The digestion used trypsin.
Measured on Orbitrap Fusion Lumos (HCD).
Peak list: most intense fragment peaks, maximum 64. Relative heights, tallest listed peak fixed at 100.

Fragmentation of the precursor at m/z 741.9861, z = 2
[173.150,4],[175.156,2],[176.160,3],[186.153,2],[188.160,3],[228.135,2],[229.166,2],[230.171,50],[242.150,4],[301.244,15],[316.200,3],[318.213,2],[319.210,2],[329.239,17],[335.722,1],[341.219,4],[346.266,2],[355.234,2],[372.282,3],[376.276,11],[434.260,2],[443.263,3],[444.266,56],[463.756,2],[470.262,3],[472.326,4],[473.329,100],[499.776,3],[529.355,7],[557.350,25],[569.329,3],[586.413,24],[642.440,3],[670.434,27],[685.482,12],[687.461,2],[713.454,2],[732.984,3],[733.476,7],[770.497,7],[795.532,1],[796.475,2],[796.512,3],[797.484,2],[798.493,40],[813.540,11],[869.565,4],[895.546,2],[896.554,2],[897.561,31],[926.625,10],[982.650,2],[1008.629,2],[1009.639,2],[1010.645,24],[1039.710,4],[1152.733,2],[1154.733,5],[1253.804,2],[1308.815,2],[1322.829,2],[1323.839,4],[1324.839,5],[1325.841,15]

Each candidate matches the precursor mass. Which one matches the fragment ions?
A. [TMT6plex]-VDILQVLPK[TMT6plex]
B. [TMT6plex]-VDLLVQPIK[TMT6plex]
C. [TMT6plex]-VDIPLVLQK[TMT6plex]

Selected: A, [TMT6plex]-VDILQVLPK[TMT6plex]. Matched b and y ions: 15 for A, 11 for B and 7 for C.

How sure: confident, 99%
Peaks accounted for:
mz,ion
228.135,int QV
230.171,tag ion
242.150,int LQ
301.244,a1
329.239,b1
341.219,int LQV
355.234,int ILQ
376.276,y1
444.266,b2
470.262,int DILQ
473.329,y2
529.355,a3
557.350,b3
586.413,y3
642.440,a4
670.434,b4
685.482,y4
732.984,prec-H2O++
733.476,prec-NH3++
770.497,a5
796.512,y5-NH3
798.493,b5
813.540,y5
869.565,a6
897.561,b6
926.625,y6
982.650,a7
1010.645,b7
1039.710,y7
1154.733,y8